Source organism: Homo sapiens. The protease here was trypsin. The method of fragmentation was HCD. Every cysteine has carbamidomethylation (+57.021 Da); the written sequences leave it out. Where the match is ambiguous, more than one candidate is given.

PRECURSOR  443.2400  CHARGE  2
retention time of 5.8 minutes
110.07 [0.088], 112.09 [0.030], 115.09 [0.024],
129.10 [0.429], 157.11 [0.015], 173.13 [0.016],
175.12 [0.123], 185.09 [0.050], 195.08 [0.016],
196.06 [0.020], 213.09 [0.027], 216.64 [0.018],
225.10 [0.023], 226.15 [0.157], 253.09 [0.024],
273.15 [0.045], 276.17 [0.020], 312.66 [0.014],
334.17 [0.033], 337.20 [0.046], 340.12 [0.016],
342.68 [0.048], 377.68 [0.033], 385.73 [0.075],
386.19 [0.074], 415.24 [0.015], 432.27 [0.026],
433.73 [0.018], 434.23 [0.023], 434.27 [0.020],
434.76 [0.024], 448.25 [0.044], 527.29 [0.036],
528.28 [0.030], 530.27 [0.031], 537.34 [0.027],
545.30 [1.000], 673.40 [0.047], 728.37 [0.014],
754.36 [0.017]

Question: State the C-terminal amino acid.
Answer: Arginine (R).

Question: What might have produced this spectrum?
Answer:
  DPKPSVSR (very high, 99%)

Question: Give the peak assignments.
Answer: {"R-NH3 immonium": 112.09, "y(1)-H2O": 157.11, "y(1)": 175.12, "a(2)": 185.09, "b(2)-H2O": 195.08, "b(2)": 213.09, "int(PK)": 226.15, "y(5)^2": 273.15, "y(6)^2": 337.20, "y(7)^2": 385.73, "y(4)": 448.25, "y(5)-H2O": 527.29, "y(5)-NH3": 528.28, "y(5)": 545.30, "y(6)": 673.40}

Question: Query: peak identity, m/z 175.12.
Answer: m/z 175.12 = y(1); the last residue (R), charge 1+.

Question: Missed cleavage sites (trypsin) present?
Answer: No site was missed.

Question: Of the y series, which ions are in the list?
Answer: y1, y4, y5, y6 and y7.

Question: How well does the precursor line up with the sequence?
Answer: Calculation gives m/z 443.2431, hence an error of -6.9 ppm.